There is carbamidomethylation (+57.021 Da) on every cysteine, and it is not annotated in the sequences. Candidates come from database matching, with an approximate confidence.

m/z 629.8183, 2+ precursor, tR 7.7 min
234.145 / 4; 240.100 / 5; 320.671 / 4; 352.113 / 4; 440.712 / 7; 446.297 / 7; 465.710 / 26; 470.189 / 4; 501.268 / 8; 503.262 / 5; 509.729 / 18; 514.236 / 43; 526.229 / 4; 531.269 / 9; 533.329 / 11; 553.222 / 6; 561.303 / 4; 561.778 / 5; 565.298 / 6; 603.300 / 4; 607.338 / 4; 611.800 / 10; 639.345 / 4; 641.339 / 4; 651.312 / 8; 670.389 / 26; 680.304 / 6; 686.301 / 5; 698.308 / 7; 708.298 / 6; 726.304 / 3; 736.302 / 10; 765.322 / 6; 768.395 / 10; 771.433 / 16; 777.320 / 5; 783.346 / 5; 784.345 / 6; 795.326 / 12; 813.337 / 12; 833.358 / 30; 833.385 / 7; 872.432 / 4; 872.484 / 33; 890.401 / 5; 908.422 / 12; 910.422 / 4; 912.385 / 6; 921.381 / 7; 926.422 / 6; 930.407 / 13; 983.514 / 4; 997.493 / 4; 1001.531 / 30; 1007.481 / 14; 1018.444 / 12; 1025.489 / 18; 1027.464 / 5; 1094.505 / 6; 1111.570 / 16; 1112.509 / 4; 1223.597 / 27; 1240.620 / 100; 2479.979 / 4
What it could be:
1) EQETTHSLVSK | secure, 99%
Modified residues: none
Error: +1.5 ppm
Explained intensity: 36%
Backbone bonds with an ion: 9 of 10
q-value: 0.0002
Stretches of unproven order: S10-K11
Peak labels:
- y2, 234.145
- y4, 446.297
- y5, 533.329
- y6, 670.389
- y7, 771.433
- y8, 872.484
- y9, 1001.531
- y9²⁺, 501.268
- y10²⁺, 565.298
- b6, 726.304
- b7, 813.337
- b8, 926.422
- b9, 1025.489
- y9-H2O, 983.514
- y10-H2O, 1111.570
- b2-H2O, 240.100
- b4-H2O, 470.189
- b6-H2O, 708.298
- b7-H2O, 795.326
- b9-H2O, 1007.481
- b10-H2O, 1094.505
- a6, 698.308
- a9, 997.493

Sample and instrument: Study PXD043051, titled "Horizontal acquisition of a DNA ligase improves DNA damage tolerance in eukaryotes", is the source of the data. Sample species: Adineta vaga. Recorded for this sample: material: whole animal soluble protein extract. Protein cleavage by trypsin. The instrument was timsTOF Pro.